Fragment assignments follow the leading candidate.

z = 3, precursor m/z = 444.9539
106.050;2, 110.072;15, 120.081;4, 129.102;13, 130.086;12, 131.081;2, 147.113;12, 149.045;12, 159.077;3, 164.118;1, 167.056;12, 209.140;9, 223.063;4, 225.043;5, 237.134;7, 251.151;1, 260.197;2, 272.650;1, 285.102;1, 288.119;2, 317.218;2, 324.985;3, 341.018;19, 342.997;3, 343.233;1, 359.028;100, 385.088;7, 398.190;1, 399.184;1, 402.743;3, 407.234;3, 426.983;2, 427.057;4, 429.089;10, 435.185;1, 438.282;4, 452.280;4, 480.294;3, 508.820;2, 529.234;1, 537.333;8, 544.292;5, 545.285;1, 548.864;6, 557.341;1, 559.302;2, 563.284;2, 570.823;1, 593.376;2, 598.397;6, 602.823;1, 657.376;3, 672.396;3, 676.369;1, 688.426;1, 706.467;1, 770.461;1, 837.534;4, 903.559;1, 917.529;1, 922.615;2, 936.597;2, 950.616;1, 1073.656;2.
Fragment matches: 147.11 [y1 +K]; 260.20 [y2 +I]; 317.22 [y3 +G]; 548.86 [y10++]; 598.40 [y11++ +V]; 237.13 [b2 +HV]; 402.74 [b7++]; 903.56 [b8 +V]; 452.28 [b8++]; 508.82 [b9++ +L]; 1073.66 [b10 +G]; 537.33 [b10++]; 129.10 [y1-H2O]; 130.09 [y1-NH3]; 209.14 [a2]; 110.07 [imm H]
Likeliest peptide: HVLLRQGVLGIK [0.99]
PTMs: none; Calculated mass: 1331.8401 Da; Cleavages seen: 7 of 11; Neutral mass: 1331.840 Da

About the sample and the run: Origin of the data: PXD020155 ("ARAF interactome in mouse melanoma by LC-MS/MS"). Taxon: Mus musculus. Experimental condition: strain: NRAS-mutated mouse melanoma cells; material: cultured melanoma cells; medium: HAM F-12 with 10% fetal bovine serum; extract: anti-ARAF immunoprecipitation, on-bead tryptic digest. The digesting enzyme was trypsin. MS instrument: Q Exactive HF-X | fragmentation: HCD.